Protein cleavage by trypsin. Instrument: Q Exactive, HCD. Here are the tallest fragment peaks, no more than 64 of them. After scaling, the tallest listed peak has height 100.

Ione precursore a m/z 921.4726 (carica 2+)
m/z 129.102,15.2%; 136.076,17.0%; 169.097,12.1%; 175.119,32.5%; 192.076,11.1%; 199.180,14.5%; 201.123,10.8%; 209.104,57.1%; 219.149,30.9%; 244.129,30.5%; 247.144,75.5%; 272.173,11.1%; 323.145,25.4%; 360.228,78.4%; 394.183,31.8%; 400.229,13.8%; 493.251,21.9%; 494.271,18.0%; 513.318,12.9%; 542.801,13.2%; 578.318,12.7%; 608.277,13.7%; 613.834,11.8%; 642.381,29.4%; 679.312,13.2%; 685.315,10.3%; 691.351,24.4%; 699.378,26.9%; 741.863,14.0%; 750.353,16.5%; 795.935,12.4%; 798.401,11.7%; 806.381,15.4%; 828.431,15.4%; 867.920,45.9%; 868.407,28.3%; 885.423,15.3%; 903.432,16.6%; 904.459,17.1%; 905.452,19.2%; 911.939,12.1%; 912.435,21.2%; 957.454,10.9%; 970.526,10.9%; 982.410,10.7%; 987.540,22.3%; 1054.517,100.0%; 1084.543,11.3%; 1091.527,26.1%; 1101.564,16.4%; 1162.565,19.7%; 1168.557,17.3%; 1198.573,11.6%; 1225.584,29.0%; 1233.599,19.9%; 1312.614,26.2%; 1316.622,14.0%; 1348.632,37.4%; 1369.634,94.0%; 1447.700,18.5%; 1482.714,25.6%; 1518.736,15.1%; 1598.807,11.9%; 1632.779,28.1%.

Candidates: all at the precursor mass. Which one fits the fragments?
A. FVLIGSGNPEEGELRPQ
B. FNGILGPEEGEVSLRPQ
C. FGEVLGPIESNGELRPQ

Answer: A

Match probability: 99%
Explained peaks: a2+ = 219.149, y2+ = 244.129, b2+ = 247.144, b3+ = 360.228, y3+ = 400.229, y4+ = 513.318, y13++ = 685.315, y6+ = 699.378, y14++ = 741.863, y15++ = 798.401, y7+ = 828.431, y8+ = 957.454, y9+ = 1054.517, y10+ = 1168.557, y11+ = 1225.584, y12+ = 1312.614, y13+ = 1369.634, y14+ = 1482.714, b15+ = 1598.807